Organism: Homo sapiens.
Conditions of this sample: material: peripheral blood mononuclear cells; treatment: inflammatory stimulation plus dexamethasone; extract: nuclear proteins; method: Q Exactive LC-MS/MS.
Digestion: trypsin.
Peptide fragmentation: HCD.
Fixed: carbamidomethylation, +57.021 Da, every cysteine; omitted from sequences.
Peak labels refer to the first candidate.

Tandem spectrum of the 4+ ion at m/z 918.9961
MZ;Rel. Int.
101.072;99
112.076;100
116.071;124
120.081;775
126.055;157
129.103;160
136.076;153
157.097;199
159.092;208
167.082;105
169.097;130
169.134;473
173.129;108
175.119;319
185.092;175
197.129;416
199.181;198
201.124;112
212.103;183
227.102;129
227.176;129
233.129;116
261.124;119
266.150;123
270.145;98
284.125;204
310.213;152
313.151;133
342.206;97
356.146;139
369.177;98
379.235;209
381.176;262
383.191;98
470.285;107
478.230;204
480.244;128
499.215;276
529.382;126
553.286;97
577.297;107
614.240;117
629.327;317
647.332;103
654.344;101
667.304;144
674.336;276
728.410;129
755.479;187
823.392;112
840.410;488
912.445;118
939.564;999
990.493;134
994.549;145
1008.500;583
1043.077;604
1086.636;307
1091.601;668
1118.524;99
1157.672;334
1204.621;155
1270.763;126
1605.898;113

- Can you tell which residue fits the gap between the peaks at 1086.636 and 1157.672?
  It works out to 71.036, which fits alanine (A) (residue mass 71.037).

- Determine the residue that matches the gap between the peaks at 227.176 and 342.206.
  The match is aspartate (D): gap 115.030, residue mass 115.027.

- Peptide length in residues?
  Residue count: 35.

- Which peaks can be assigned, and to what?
  175.12 (y1+ +R); 529.38 (y4+ +KLL); 755.48 (y6+ +PE); 939.56 (y8+ +PS); 470.29 (y8++); 1086.64 (y9+ +F); 1157.67 (y10+ +A); 1270.76 (y11+ +L); 1605.90 (y14+ +STF); 994.55 (y18++); 1043.08 (y19++ +P); 1091.60 (y20++ +P); 227.18 (b2+ +IL); 342.21 (b3+ +D); 654.34 (b6+ +PNT); 840.41 (b8+ +GE); 1008.50 (b10+ +PA); 1204.62 (b12+ +PV); 823.39 (b8-NH3+); 990.49 (b10-H2O+); 199.18 (a2+); 157.10 (internal SP-CO); 167.08 (internal SP-H2O); 169.10 (internal PA); 169.13 (internal PV-CO); 173.13 (internal LS-CO); 185.09 (internal SP); 197.13 (internal PV); 201.12 (internal LS); 212.10 (internal PN); 227.10 (internal EP); 266.15 (internal PAP); 284.13 (internal GEP); 310.21 (internal PVL); 313.15 (internal PNT); 369.18 (internal SSPP); 381.18 (internal PPAD); 383.19 (internal PADV); 478.23 (internal PPPAD); 480.24 (internal PPADV); 499.22 (internal PNTGE); 577.30 (internal PPPADV); 120.08 (Imm-F)

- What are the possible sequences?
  {"ILDPNTGEPAPVLSSPPPADVSTFLAFPSPEKLLR": "99%"}